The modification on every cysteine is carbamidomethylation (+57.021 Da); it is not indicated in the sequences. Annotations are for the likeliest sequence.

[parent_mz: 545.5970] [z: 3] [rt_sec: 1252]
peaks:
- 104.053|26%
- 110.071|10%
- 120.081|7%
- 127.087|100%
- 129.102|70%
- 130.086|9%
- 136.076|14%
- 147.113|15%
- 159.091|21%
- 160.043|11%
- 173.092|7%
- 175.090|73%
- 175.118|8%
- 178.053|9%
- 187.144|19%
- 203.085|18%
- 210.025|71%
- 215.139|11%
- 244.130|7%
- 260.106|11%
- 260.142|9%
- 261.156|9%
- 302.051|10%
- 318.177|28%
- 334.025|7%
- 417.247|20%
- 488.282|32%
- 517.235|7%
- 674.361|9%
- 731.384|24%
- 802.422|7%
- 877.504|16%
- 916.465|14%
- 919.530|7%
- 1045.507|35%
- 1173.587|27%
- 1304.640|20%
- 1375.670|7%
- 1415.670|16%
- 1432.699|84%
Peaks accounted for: {"147.113": "y1", "261.156": "y2", "318.177": "y3", "1304.640": "y12", "1375.670": "y13", "1432.699": "y14", "203.085": "b2", "260.106": "b3", "129.102": "y1-H2O", "130.086": "y1-NH3", "244.130": "y2-NH3", "1415.670": "y14-NH3", "175.090": "a2", "104.053": "immonium M", "159.091": "immonium W"}
Leading candidate: AMGAVKENAGWAMGNK
Confidence in the match: probable
PTMs: none
Molecular formula: C69H111N21O21S2
Monoisotopic mass: 1633.7705 Da
Precursor error: -0.8 ppm
Explained intensity: 46%
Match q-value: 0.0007
Precursor neutral mass: 1633.769 Da
Residues the ladder does not order: A1-M2, V5-M13

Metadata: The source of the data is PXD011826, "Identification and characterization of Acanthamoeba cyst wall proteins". This sample is of Acanthamoeba castellanii str. Neff origin. Conditions of this sample: strain: Neff; material: purified mature cyst walls. For digestion, trypsin was used.